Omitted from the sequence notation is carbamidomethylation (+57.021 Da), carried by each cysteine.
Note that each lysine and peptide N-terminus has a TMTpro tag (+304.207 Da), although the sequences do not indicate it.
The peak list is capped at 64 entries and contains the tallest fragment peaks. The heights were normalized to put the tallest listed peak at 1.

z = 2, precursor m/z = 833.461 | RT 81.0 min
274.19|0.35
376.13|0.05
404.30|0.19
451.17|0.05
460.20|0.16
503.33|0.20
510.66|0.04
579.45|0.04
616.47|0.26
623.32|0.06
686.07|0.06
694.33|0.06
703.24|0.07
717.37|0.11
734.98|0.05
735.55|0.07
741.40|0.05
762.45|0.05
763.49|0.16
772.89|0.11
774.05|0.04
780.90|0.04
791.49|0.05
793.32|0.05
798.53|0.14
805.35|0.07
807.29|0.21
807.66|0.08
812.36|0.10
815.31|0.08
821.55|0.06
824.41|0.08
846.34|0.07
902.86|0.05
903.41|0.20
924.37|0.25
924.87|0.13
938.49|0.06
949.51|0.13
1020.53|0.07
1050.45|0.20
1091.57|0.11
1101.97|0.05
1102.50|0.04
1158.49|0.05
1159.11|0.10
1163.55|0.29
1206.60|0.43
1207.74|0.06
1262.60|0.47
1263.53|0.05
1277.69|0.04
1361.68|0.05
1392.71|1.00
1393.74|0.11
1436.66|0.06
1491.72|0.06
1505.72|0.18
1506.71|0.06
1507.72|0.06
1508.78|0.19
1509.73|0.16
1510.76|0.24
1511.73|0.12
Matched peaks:
274.19 y2 +VR
460.20 y4 +AD
717.37 y7 +AAD
846.34 y8 +E
903.41 y9 +G
1050.45 y10 +F
1163.55 y11 +L
1262.60 y12 +V
404.30 b1 +V
503.33 b2 +V
616.47 b3 +L
763.49 b4 +F
949.51 b6 +GE
1020.53 b7 +A
1091.57 b8 +A
1206.60 b9 +D
1277.69 b10 +A
1392.71 b11 +D
1491.72 b12 +V
376.13 a1
735.55 a4
824.41 p-H2O²⁺
1207.74 b9 iso1
1263.53 y12 iso1
1393.74 b11 iso1
Best match: VVLFGEAADADVR
ID confidence: very strong, 99%
Modifications: only the fixed ones; Cleavages seen: 12 of 12; Source protein: UDP-N-acetylmuramoyl-tripeptide--D-alanyl-D-alanine ligase (murF, A0A291Q6E9); Species: Streptomyces formicae; Order not fixed by the main ion series: none

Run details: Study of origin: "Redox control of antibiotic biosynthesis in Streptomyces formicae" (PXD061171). organism=Streptomyces formicae. Digestion: trypsin. Instrument: Orbitrap Eclipse; fragmentation: CID. Fragments were measured at unit resolution, so match them within 0.5 m/z.